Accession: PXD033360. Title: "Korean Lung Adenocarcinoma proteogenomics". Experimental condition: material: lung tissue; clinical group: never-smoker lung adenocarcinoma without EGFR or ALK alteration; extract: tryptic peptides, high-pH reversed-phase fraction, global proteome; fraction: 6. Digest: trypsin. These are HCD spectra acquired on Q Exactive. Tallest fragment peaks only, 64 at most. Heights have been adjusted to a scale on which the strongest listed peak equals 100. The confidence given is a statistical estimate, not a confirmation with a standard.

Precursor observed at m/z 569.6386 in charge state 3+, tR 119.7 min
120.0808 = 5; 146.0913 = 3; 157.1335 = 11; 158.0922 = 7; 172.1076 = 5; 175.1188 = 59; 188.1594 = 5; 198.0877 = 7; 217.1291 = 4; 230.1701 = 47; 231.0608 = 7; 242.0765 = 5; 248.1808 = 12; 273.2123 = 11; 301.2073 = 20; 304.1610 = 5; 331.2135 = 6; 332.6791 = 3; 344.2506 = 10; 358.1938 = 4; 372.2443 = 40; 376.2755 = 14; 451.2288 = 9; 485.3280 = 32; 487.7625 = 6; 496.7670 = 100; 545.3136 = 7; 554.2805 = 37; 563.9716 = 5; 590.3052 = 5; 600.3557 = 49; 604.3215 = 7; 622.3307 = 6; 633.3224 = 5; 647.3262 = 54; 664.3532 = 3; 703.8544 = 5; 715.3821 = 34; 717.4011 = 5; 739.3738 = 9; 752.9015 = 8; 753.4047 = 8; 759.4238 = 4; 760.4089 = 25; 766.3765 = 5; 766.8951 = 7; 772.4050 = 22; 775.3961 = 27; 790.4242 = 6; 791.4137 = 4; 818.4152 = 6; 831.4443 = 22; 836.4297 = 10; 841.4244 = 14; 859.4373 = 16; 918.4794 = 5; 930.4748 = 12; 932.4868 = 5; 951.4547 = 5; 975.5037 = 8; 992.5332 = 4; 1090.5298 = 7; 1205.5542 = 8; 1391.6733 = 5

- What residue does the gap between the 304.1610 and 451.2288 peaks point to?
  Observed 147.0678, residue mass 147.0684, matched to phenylalanine (F).

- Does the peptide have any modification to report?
  Yes. Present: a TMT 6/10/11-plex tag on the N-terminus.

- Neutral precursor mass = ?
  1705.894 Da [(m/z − 1.00728) × 3].

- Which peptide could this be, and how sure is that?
  [TMT6plex]-AALDDGSALGRFER (99%)

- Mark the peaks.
  120.0808 [immonium F], 158.0922 [y1-NH3], 175.1188 [y1], 230.1701 [whole tag], 231.0608 [int DD], 273.2123 [a1], 301.2073 [b1], 304.1610 [y2], 332.6791 [y5++], 344.2506 [a2], 372.2443 [b2], 451.2288 [y3], 485.3280 [b3], 487.7625 [y9-H2O++], 496.7670 [y9++], 554.2805 [y10++], 590.3052 [y4-NH3], 600.3557 [b4], 647.3262 [y5-NH3], 664.3532 [y5], 703.8544 [y13++], 715.3821 [b5], 759.4238 [y6-H2O], 760.4089 [y6-NH3], 766.8951 [b13++], 772.4050 [b6], 831.4443 [y7-NH3], 841.4244 [b7-H2O], 859.4373 [b7], 918.4794 [y8-NH3], 930.4748 [b8], 975.5037 [y9-NH3], 992.5332 [y9], 1090.5298 [y10-NH3], 1205.5542 [y11-NH3]

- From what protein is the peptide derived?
  Thymidine phosphorylase (TYMP, P19971), residues 332 to 345.

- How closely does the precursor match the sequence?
  The computed m/z is 569.6390; the error is therefore -0.6 ppm.